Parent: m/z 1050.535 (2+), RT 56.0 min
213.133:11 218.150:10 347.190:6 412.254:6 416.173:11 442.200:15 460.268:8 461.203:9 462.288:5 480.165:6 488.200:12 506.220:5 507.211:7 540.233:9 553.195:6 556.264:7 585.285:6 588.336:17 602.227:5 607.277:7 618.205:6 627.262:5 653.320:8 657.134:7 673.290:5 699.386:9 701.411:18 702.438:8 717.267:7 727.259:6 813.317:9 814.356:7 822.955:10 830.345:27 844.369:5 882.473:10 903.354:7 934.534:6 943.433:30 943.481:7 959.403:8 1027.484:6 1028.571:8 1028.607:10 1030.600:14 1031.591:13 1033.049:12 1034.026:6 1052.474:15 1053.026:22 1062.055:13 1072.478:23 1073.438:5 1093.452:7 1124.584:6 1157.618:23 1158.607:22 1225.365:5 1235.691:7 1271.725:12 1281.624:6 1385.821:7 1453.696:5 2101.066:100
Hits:
* GESDVNDLIEPMVLQLEAK: confident, 99%
Formula: C90H150N22O33S; Calculated monoisotopic mass: 2099.0456 Da; Bond coverage: 10 of 18; Source protein: Arginine--tRNA ligase (argS, B8H4W0); Protein positions: 282-300; Taxon: Caulobacter vibrioides; Order taken from the database: G1-V5, N6-D7, P11-V13, A18-K19
Ions assigned:
218.150,y2
347.190,y3
416.173,internal-SDVN
460.268,y4
488.200,b5
588.336,y5
701.411,y6
717.267,b7
813.317,b8-NH3
830.345,b8
943.433,b9
1028.571,y9
1072.478,b10
1157.618,y10

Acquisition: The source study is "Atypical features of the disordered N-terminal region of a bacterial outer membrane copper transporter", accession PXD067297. The specimen is from Caulobacter vibrioides NA1000. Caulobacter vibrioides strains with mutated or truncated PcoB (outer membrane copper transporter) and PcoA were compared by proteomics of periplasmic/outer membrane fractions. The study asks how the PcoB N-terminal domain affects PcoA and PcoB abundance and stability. The protein sample was treated with trypsin for digestion. Mass spectrometer used: timsTOF Pro.